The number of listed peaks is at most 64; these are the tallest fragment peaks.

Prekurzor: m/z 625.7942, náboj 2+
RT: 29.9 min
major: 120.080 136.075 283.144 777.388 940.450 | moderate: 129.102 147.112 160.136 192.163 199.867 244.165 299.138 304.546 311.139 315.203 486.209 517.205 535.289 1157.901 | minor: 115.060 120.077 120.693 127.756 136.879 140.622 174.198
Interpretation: FYYNQGYAPK
Certainty: very high
Alternative assignments: none close
Modifications: none; Molecular formula: C61H79N13O16; Calculated monoisotopic mass: 1249.5768 Da; Precursor mass error: -2.3 ppm; Backbone bonds with an ion: 6 of 9; Source protein: GCN5-related N-acetyltransferase (Fjoh_1061, A5FL20); Species: Flavobacterium johnsoniae; Neutral mass: 1249.574 Da
Peaks accounted for:
imm(F) 120.080
y1-18 129.102
imm(Y) 136.075
y1 147.112
y2 244.165
a2 283.144
b2 311.139
y3 315.203
y5 535.289
y7 777.388
y8 940.450

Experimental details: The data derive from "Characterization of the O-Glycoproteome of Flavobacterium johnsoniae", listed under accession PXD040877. The sample was prepared from Flavobacterium johnsoniae UW101. Conditions of this sample: strain: UW101; extract: SDS-PAGE gel bands, trypsin digest. Peptides were generated by digestion with trypsin. Which instrument? Orbitrap Fusion Lumos.